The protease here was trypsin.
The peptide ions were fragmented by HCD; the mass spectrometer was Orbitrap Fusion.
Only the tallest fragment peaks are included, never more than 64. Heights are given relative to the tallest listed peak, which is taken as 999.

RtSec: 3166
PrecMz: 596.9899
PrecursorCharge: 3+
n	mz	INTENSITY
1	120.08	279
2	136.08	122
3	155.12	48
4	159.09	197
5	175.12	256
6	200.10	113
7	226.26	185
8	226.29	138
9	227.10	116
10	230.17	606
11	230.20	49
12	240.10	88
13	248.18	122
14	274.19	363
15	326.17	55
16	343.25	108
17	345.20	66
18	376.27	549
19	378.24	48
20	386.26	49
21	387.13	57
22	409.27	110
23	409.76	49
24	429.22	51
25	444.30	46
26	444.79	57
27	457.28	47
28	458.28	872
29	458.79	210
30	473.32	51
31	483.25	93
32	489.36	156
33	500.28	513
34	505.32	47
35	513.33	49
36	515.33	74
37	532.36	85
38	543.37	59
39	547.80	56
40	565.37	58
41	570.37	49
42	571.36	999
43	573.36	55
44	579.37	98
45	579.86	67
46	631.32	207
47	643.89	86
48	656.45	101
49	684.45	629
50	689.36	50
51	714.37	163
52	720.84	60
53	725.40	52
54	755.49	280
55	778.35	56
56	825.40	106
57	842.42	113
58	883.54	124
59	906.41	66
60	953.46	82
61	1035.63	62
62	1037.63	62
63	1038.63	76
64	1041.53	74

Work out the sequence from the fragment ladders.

With a charge of 3+, the precursor at m/z 596.9899 amounts to 1787.948 Da as a neutral molecule.

y ions in order from the C-terminus, measured from water plus a proton (19.018):
y1 175.12: +156.10 = R
y2 274.19: +99.07 = V
y4 500.28: +226.09 = a mass that would fit E + P
y5 631.32: +131.04 = M
y6 778.35: +147.03 = M(+15.99)
y7 906.41: +128.06 = Q
Between the last y ion and the whole peptide (MH+): 882.55 = an unread stretch

b ladder from the N-terminus, baseline proton = 1.007:
b1 343.25: +342.24 = L/I with the terminal +229.16
b2 458.28: +115.03 = D
b3 571.36: +113.08 = L/I
b4 684.45: +113.09 = L/I
b5 755.49: +71.04 = A
b6 883.54: +128.05 = Q

Partial sequence: [+229.1629]-LDLLAQQM[+15.9949]M[gap 226.09]VR. L is written for L/I.

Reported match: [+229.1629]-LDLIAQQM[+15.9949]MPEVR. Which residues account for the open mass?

PE weighs 226.095, for the gap of 226.09.
Total: 1787.948 Da calculated, 1787.948 Da from the precursor.

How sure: firm
Peak annotations: 175.12 [y1 +R], 274.19 [y2 +V], 500.28 [y4 +PE], 631.32 [y5 +M], 778.35 [y6 +M[+15.9949]], 906.41 [y7 +Q], 343.25 [b1 +[+229.1629]-L], 458.28 [b2 +D], 571.36 [b3 +L], 684.45 [b4 +I], 755.49 [b5 +A], 883.54 [b6 +Q], 483.25 [y4-NH3], 842.42 [y7-CH4SO], 543.37 [a3], 656.45 [a4], 200.10 [int. AQ], 227.10 [int. PE], 326.17 [int. PEV], 230.17 [whole tag]